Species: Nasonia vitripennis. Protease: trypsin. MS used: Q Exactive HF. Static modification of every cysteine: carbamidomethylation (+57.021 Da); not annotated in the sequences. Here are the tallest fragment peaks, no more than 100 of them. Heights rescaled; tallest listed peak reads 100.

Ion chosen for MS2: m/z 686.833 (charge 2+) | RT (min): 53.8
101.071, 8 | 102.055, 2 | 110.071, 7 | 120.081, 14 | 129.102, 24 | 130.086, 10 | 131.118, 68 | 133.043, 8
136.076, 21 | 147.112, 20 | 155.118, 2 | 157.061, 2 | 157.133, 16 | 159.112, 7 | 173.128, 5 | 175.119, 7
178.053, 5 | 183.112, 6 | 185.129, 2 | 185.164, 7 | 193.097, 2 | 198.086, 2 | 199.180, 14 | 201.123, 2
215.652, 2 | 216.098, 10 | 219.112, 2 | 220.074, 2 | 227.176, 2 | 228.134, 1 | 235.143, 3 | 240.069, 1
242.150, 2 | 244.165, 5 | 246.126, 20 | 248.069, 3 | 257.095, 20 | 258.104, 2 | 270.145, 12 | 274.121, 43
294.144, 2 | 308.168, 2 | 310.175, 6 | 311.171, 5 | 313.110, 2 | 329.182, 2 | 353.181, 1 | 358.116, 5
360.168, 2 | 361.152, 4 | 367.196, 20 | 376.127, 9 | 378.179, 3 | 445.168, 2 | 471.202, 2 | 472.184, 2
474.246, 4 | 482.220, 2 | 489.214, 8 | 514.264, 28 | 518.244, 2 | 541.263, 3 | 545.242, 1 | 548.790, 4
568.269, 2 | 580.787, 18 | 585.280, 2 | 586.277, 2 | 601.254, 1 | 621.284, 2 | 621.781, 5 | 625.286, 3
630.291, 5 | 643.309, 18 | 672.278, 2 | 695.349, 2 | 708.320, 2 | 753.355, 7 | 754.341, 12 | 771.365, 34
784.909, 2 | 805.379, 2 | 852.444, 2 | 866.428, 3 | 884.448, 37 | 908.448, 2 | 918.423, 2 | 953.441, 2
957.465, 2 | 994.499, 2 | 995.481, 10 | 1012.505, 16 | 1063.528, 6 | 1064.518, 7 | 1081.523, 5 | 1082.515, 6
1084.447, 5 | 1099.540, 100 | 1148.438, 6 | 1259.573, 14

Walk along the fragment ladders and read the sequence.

The precursor has m/z 686.833 and charge 2+, which gives a neutral mass of 1371.651 Da.

y series (read from the C-terminus; start 19.018, water plus a proton):
y1 147.112: +128.094 = K
y2 310.175: +163.063 = Y
y3 367.196: +57.021 = G
y4 514.264: +147.068 = F
y5 643.309: +129.045 = E
y6 771.365: +128.056 = Q
y7 884.448: +113.083 = L/I
y8 1012.505: +128.057 = Q
y9 1099.540: +87.035 = S
y10 1259.573: +160.033 = C(+57.02)
Gap between the last y ion and the whole peptide (MH+): 113.09 = L/I

b series from the N-terminal end, starting value H+ (1.007):
b2 274.121: +273.114 = a gap (could be C(+57.02) + L/I, or S + W, in either order)
b3 361.152: +87.031 = S
b4 489.214: +128.062 = Q

Peptide: LCSQLQEFGYK | calculated mass: 1371.649 Da. The mass differences alone cannot distinguish L from I.

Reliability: 0.99
Labelled peaks:
ion	m/z
imm. Q	101.071
imm. E	102.055
imm. F	120.081
y1-H2O	129.102
y1-NH3	130.086
imm. C(cam)	133.043
imm. Y	136.076
y1	147.112
SQ-H2O internal	198.086
SQ internal	216.098
CS-CO internal	220.074
QL internal	242.150
a2	246.126
CS internal	248.069
b2	274.121
y2	310.175
SQL-H2O internal	311.171
SQL internal	329.182
CSQ-H2O internal	358.116
b3	361.152
y3	367.196
CSQ internal	376.127
b4-H2O	471.202
b4-NH3	472.184
b4	489.214
y4	514.264
y9-H2O++	541.263
y10-H2O++	621.284
y10-NH3++	621.781
y10++	630.291
y5	643.309
y6-H2O	753.355
y6-NH3	754.341
y6	771.365
y7	884.448
y8-H2O	994.499
y8-NH3	995.481
y8	1012.505
y9-H2O	1081.523
y9-NH3	1082.515
y9	1099.540
y10	1259.573